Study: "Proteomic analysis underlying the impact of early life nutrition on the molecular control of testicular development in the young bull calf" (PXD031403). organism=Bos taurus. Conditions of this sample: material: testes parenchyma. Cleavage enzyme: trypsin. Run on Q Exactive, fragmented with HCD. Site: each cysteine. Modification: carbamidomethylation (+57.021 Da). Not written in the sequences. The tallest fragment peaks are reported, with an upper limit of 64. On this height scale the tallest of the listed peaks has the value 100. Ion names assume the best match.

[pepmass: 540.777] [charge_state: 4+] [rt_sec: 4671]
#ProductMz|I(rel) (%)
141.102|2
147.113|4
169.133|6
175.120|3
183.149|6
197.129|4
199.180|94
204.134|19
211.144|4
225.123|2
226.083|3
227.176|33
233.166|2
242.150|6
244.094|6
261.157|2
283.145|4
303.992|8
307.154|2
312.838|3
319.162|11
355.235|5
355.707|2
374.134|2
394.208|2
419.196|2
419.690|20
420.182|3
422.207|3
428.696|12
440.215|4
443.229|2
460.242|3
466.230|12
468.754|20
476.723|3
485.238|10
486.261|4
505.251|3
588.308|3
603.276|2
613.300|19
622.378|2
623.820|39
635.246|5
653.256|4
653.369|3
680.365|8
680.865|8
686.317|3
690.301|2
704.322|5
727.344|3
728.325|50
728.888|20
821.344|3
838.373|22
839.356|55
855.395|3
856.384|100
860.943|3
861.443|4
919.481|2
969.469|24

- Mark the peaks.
  y1 +R (175.120), y5++ (355.707), y7++ +PE (468.754), y7+++ (312.838), y9++ +YF (623.820), y10++ +L (680.365), y11++ +P (728.888), y11+++ (486.261), y13++ +YT (860.943), b2 +EN (244.094), b4 +PV (440.215), b5 +Y (603.276), b6 +T (704.322), y7-NH3 (919.481), y7-NH3++ (460.242), b2-H2O (226.083), b4-H2O (422.207), b6-H2O (686.317), y10++ isotope (680.865), y13++ isotope (861.443)

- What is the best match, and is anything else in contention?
  ENPVYTPLYFPEELHRR
Confidence in the match: 99%